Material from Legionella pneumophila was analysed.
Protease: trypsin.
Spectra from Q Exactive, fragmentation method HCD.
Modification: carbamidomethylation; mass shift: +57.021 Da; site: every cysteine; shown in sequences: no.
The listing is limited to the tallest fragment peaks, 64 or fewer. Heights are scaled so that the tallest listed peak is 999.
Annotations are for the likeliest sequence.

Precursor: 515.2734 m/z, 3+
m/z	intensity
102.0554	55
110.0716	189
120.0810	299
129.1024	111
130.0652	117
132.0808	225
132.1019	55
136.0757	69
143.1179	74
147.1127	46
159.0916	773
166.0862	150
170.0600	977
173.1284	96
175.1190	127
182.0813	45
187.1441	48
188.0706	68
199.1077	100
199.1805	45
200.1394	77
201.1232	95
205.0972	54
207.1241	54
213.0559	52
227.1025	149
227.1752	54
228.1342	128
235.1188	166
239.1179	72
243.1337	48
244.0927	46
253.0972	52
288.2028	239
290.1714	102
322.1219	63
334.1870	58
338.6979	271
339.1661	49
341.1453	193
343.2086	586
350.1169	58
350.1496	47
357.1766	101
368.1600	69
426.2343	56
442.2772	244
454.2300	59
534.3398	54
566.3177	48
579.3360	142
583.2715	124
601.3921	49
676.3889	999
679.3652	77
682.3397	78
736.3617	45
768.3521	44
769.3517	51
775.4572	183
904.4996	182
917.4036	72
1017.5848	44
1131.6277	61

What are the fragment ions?
y6 at 676.3889; immonium W at 159.0916; y3 at 343.2086; y6 2+ at 338.6979; y4 at 442.2772; int. PEN at 341.1453; immonium H at 110.0716; y7 at 775.4572; y8 at 904.4996; int. PH at 235.1188; int. PE at 227.1025; y5 at 579.3360; int. NL at 228.1342; y1 at 175.1190; int. PENLQ[Deamidated] at 583.2715; y5 2+ at 290.1714; int. ENL at 357.1766; int. PE-CO at 199.1077; int. PENLQ[Deamidated]V at 682.3397; int. NL-CO at 200.1394; y12 2+ at 679.3652; y10 at 1131.6277; int. PENL at 454.2300; int. VPH at 334.1870; immonium E at 102.0554; int. PH-CO at 207.1241; b6 at 769.3517; int. ENL-H2O at 339.1661; int. LQ[Deamidated] at 243.1337; y10 2+ at 566.3177; int. EN at 244.0927; y9 at 1017.5848

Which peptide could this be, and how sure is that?
WPENLQ[Deamidated]VPHVPAR
Posterior probability: 99%
Lower-ranked matches: -

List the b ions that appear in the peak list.
b6.

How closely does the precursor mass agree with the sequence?
The error is +2.6 ppm relative to the theoretical m/z of 515.2720.

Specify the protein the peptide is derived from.
TolC family outer membrane protein (JBJ86_11260, A0AAN5PKS8), residues 215 to 227 (shared; other genes: 1).